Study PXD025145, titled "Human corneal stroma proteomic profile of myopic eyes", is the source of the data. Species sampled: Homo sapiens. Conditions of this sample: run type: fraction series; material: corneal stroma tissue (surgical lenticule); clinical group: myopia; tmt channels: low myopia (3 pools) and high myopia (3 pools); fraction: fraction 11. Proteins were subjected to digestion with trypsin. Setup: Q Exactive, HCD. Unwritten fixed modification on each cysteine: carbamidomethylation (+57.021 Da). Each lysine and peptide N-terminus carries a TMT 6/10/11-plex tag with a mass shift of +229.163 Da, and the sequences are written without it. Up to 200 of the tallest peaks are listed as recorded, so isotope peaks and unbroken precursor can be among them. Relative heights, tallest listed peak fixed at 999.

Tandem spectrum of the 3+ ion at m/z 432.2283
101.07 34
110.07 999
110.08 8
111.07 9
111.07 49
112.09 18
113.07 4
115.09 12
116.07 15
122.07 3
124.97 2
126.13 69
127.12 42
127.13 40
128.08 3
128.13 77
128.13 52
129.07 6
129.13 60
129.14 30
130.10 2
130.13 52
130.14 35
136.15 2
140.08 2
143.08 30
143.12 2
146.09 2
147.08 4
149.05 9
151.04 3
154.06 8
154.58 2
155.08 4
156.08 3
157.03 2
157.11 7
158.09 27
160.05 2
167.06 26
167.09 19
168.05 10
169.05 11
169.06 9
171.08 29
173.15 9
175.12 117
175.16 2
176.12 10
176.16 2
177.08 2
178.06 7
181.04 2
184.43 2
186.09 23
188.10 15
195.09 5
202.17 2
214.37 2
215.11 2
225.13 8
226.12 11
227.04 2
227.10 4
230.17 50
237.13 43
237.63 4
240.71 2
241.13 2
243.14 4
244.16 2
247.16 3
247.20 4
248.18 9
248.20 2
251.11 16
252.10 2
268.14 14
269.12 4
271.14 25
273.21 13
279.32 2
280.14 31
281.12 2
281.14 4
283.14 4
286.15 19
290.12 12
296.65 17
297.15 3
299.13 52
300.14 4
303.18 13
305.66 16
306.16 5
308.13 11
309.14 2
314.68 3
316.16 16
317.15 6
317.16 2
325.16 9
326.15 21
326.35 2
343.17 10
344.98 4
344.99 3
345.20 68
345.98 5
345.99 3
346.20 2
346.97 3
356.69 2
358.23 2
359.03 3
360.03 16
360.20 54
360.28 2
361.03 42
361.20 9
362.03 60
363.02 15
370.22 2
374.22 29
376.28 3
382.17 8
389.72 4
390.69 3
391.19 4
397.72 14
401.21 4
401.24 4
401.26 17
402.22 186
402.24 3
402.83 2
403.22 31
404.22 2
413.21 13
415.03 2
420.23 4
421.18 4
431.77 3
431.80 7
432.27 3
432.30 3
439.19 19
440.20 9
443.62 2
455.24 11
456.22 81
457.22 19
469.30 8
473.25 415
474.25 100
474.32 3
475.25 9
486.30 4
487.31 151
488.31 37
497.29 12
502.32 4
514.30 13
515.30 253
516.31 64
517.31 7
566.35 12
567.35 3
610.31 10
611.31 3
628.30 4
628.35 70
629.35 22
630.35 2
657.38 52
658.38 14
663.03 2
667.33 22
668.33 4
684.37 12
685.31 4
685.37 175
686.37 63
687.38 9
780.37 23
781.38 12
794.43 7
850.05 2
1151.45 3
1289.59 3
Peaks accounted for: 101.07 [imm(Q)], 110.07 [imm(H)], 111.07 [imm(H) isotope], 112.09 [imm(R-NH3)], 126.13 [tag reporter], 127.12 [tag reporter], 127.13 [tag reporter], 128.13 [tag reporter], 128.13 [tag reporter], 129.13 [tag reporter], 129.14 [tag reporter], 130.13 [tag reporter], 130.14 [tag reporter], 143.08 [int P(ox)G-CO], 157.11 [y1-H2O], 158.09 [y1-NH3], 167.09 [int GH-CO], 171.08 [int P(ox)G], 175.12 [y1], 176.12 [y1 isotope], 186.09 [int GQ], 195.09 [int GH], 230.17 [intact tag], 237.13 [y4^2+], 237.63 [y4^2+ isotope], 251.11 [int HP(ox)], 286.15 [y2-NH3], 299.13 [int P(ox)GQ], 300.14 [int P(ox)GQ isotope], 303.18 [y2], 305.66 [y5^2+], 306.16 [y5^2+ isotope], 308.13 [int P(ox)GH], 309.14 [int P(ox)GH isotope], 343.17 [y3-NH3], 345.20 [b1], 346.20 [b1 isotope], 360.20 [y3], 361.20 [y3 isotope], 374.22 [a2], 390.69 [y7^2+], 402.22 [b2], 403.22 [b2 isotope], 404.22 [b2 2nd isotope], 421.18 [int P(ox)GHP(ox)], 455.24 [y4-H2O], 456.22 [y4-NH3], 457.22 [y4-NH3 isotope], 473.25 [y4], 474.25 [y4 isotope], 475.25 [y4 2nd isotope], 487.31 [a3], 488.31 [a3 isotope], 497.29 [b3-H2O], 515.30 [b3], 516.31 [b3 isotope], 517.31 [b3 2nd isotope], 610.31 [y5], 611.31 [y5 isotope], 628.35 [b4], 629.35 [b4 isotope], 630.35 [b4 2nd isotope], 657.38 [a5], 658.38 [a5 isotope], 667.33 [y6], 668.33 [y6 isotope], 685.37 [b5], 686.37 [b5 isotope], 687.38 [b5 2nd isotope], 780.37 [y7], 781.38 [y7 isotope]
ID: DGLP(ox)GHP(ox)GQR
ID confidence: good
Also possible: none close
Explained intensity: 83% | Bonds covered: 9 of 9 | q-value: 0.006 | Observed mass: 1293.663 Da | Order not fixed by the main ion series: none